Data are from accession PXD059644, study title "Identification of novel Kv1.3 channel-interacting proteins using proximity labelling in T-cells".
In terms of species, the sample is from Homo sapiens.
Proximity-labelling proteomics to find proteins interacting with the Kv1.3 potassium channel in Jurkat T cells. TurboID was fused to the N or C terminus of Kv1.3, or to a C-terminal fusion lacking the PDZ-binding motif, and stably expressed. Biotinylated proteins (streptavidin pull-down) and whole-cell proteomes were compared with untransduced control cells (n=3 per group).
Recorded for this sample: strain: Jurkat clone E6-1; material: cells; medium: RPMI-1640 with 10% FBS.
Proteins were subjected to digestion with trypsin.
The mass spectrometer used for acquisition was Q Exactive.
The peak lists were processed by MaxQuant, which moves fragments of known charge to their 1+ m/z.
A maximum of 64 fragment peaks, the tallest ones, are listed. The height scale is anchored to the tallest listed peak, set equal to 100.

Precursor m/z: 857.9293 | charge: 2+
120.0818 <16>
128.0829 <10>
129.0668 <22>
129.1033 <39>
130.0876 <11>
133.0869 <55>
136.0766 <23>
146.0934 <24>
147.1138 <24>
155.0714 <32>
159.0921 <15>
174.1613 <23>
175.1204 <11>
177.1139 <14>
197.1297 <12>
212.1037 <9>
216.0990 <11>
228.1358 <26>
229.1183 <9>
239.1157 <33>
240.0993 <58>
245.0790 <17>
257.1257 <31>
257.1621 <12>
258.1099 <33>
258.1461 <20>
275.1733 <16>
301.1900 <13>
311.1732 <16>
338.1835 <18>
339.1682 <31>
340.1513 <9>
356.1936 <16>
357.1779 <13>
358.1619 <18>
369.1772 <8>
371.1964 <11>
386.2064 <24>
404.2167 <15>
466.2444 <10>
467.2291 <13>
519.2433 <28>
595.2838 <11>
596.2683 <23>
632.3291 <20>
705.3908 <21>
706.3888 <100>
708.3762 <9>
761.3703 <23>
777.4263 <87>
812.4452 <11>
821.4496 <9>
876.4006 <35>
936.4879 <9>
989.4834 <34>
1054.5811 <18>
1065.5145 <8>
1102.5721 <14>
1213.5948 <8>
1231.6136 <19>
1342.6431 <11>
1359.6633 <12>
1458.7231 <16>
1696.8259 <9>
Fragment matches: y1 +K 147.1138, y2 +Q 275.1733, y3 +E 404.2167, y4 +D 519.2433, y5 +L 632.3291, y6 +E 761.3703, y7 +D 876.4006, y8 +L 989.4834, y9 +L 1102.5721, y10 +E 1231.6136, y11 +Q 1359.6633, b2 +QQ 257.1257, b3 +V 356.1936, y1-H2O 129.1033, y1-NH3 130.0876, y2-H2O 257.1621, y2-NH3 258.1461, y3-H2O 386.2064, y10-H2O 1213.5948, y11-NH3 1342.6431, b2-H2O 239.1157, b2-NH3 240.0993, b3-H2O 338.1835, b3-NH3 339.1682, b4-H2O 466.2444, b4-NH3 467.2291, b5-H2O 595.2838, b5-NH3 596.2683, b6-H2O 708.3762, b7-H2O 821.4496, b8-H2O 936.4879, int. QV 228.1358, int. LD 229.1183, int. DE 245.0790, int. QE 258.1099, int. LDE-H2O 340.1513, int. VQE 357.1779, int. LDE 358.1619, int. QEL 371.1964
Candidates:
1. QQVQELLDELDEQK 99%
Modified residues: none; Formula: C72H119N19O29; Monoisotopic mass: 1713.8421 Da; Explained intensity: 57%; Cleavages seen: 12 of 13; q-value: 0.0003; Protein: Epidermal growth factor receptor substrate 15 (EPS15, P42566); Protein positions: 392-405; Measured neutral mass: 1713.844 Da